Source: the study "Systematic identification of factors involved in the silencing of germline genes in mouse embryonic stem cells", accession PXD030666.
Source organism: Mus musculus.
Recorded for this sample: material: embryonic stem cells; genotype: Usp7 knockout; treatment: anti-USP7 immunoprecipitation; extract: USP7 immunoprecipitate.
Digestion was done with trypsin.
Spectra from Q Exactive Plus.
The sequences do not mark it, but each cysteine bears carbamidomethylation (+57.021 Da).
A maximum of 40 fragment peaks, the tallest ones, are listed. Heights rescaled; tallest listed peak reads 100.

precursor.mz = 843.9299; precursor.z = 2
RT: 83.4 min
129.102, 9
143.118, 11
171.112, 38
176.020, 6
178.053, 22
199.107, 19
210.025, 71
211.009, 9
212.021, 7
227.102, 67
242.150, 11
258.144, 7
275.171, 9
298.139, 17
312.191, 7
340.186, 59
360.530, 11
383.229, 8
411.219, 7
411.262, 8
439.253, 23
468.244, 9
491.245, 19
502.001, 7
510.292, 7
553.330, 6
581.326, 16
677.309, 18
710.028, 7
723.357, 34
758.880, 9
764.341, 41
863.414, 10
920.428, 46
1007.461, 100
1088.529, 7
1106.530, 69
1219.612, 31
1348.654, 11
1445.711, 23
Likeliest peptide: VAAPEIVSGVSGESEQK
ID confidence: high, 99%
Elemental formula: C71H119N19O28; Calculated monoisotopic mass: 1685.8472 Da; Explained intensity: 80%; Bond coverage: 12 of 16; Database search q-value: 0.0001; From protein: Nuclear valosin-containing protein-like (Nvl, Q9DBY8); Location: 328-344; Measured neutral mass: 1685.845 Da
Ions assigned:
y2+ +QK 275.171
y4+ +SE 491.245
y6+ +GE 677.309
y7+ +S 764.341
y8+ +V 863.414
y9+ +G 920.428
y10+ +S 1007.461
y11+ +V 1106.530
y12+ +I 1219.612
y13+ +E 1348.654
y14+ +P 1445.711
y14++ 723.357
y15++ +A 758.880
b2+ +VA 171.112
b3+ +A 242.150
b5+ +PE 468.244
b6+ +I 581.326
y1-H2O+ 129.102
y2-NH3+ 258.144
y11-H2O+ 1088.529
a2+ 143.118
a6+ 553.330
PE-CO internal 199.107
PE internal 227.102
APE internal 298.139
PEI internal 340.186
PEIV internal 439.253